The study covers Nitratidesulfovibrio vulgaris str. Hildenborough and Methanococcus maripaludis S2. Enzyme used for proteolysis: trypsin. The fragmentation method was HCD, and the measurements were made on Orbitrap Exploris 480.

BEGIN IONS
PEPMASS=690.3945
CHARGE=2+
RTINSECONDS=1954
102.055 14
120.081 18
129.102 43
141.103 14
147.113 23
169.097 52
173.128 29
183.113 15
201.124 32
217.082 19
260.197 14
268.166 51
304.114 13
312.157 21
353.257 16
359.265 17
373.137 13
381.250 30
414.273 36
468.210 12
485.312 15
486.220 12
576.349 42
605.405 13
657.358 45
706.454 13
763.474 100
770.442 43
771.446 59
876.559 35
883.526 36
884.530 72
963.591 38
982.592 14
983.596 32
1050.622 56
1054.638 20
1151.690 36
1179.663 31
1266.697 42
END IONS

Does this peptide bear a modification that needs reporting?
The answer is no.

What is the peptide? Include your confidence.
ISESSIGTFVVIK (99%)

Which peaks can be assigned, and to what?
* 763.474 = y_7
* 1050.622 = y_10
* 129.102 = y_1-18
* 1266.697 = y_12
* 963.591 = y_9
* 876.559 = y_8
* 201.124 = b_2
* 1179.663 = y_11
* 173.128 = a_2
* 147.113 = y_1
* 312.157 = b_3-18
* 217.082 = int. SE
* 120.081 = F immonium
* 359.265 = y_3
* 183.113 = b_2-18
* 102.055 = E immonium
* 260.197 = y_2
* 304.114 = int. SES
* 605.405 = y_5
* 706.454 = y_6
* 486.220 = b_5-18

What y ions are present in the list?
y1, y2, y3, y5, y6, y7, y8, y9, y10, y11 and y12.

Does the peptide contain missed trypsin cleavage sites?
Count: 0.